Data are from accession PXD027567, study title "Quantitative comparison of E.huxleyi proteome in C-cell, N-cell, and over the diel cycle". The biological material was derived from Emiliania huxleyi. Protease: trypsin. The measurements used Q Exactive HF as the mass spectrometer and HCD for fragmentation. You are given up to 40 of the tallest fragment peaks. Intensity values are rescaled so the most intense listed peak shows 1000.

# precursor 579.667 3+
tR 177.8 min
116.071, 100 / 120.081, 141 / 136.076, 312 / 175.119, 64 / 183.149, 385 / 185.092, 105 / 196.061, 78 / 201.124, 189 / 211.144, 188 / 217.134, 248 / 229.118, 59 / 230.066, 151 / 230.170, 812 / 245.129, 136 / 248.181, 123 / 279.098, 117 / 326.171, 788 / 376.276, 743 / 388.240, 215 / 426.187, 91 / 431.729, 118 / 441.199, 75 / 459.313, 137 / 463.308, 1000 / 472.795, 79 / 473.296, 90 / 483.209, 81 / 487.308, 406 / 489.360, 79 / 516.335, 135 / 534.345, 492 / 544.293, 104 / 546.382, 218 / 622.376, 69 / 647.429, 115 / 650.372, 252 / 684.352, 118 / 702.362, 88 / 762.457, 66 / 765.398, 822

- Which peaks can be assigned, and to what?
  376.28 y1 +K(tmt), 463.31 y2 +S, 534.35 y3 +A, 647.43 y4 +L, 762.46 y5 +D, 388.24 b2 +(tmt)-GT, 487.31 b3 +V, 650.37 b4 +Y, 765.40 b5 +D, 516.34 y3-H2O, 459.31 a3, 622.38 a4, 183.15 internal PL-CO, 201.12 internal TV, 211.14 internal PL, 229.12 internal LD, 279.10 internal YD, 326.17 internal DPL, 441.20 internal DPLD, 136.08 Imm-Y, 230.17 intact tag

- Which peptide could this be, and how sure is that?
  (tmt)-GTVYDPLDLASK(tmt) - 0.99

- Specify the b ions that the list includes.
  b2, b3, b4 and b5.

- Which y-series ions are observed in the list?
  y1, y2, y3, y4 and y5.

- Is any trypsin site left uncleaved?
  Missed sites: 0.